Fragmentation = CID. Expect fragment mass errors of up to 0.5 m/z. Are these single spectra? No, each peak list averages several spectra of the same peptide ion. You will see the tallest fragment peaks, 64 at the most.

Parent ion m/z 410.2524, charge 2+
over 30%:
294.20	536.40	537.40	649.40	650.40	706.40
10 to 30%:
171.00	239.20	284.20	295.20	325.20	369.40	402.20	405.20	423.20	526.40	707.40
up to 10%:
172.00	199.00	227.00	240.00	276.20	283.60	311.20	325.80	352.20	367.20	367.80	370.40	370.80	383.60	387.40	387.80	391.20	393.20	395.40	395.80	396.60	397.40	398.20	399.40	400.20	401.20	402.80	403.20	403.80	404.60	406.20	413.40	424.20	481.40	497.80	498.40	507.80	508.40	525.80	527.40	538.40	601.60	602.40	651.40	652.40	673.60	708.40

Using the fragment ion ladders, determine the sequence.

Precursor neutral mass is 818.490 Da (m/z 410.2524, charge state 2+).

Stepping through the y ions from the C-terminus, beginning from water plus a proton (19.018):
y2 294.20: +275.18 = a gap that may be F + K/Q, or K/Q + M(+15.99) (this step gives no order)
y3 423.20: +129.00 = E
y4 536.40: +113.20 = L/I
y5 649.40: +113.00 = L/I
y6 706.40: +57.00 = G
Intact peptide (MH+) less the final y ion: 113.10 = L/I

Series: b; read from: N-terminus; start: a proton (1.007):
b2 171.00: +169.99 = a gap that may be A + V, or G + L/I (this step gives no order)
b3 284.20: +113.20 = L/I
b4 397.40: +113.20 = L/I
b5 526.40: +129.00 = E
MH+ minus water minus the last b ion: 275.09 = a gap that may be F + K/Q, or K/Q + M(+15.99) (this step gives no order)

Sequence with mass gaps: LGLLE[gap 275.18]. L = Leu or Ile.

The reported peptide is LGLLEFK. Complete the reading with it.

- FK: calculated 275.163, observed 275.18
Peptide mass: 818.490 Da (calculated).

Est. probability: 0.99
Peak annotations: {"536.40": "y4", "649.40": "y5", "706.40": "y6", "294.20": "y2", "650.40": "y5 13C", "537.40": "y4 13C", "405.20": "y3-18", "707.40": "y6 13C", "171.00": "b2", "325.20": "y5^2+", "284.20": "b3", "423.20": "y3", "526.40": "b5", "402.20": "precursor-17^2+", "397.40": "b4", "276.20": "y2-18", "424.20": "y3 13C", "508.40": "b5-18", "527.40": "b5 13C"}